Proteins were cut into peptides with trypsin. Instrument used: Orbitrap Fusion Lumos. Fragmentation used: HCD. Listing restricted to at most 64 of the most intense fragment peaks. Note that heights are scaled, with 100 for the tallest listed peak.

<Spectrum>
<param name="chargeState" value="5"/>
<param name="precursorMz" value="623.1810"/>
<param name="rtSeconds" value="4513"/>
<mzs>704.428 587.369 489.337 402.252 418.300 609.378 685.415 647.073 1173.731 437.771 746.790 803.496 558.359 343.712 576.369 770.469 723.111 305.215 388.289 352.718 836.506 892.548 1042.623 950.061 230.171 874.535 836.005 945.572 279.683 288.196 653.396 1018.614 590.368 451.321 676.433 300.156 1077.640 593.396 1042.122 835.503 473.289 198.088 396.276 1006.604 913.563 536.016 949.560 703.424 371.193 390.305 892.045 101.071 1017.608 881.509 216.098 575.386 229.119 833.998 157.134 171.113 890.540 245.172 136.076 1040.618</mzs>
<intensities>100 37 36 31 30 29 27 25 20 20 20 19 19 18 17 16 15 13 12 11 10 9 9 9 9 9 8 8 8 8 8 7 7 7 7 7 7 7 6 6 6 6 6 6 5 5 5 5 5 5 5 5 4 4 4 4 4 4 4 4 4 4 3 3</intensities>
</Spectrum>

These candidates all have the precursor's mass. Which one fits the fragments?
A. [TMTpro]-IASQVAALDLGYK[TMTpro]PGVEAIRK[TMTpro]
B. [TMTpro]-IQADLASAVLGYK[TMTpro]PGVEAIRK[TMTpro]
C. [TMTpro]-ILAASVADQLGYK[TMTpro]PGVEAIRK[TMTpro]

[TMTpro]-IASQVAALDLGYK[TMTpro]PGVEAIRK[TMTpro], choice A. Matching b and y ions: 21 for A, 11 for B and 11 for C.

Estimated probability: 0.99
What each peak is:
451.32	y1
396.28	y4^2+
1173.73	y8
587.37	y8^2+
536.02	y9^3+
590.37	y10^3+
913.56	y11^2+
609.38	y11^3+
647.07	y12^3+
685.42	y13^3+
723.11	y14^3+
746.79	y15^3+
770.47	y16^3+
418.30	b1
489.34	b2
576.37	b3
704.43	b4
803.50	b5
874.54	b6
945.57	b7
1018.61	b14^2+
558.36	b3-18
390.31	a1
676.43	a4
171.11	int VA
198.09	int SQ-18
216.10	int SQ
229.12	int LD
300.16	int ALD
371.19	int AALD
653.40	int GYK[TMTpro]
101.07	immonium Q
136.08	immonium Y
305.22	intact tag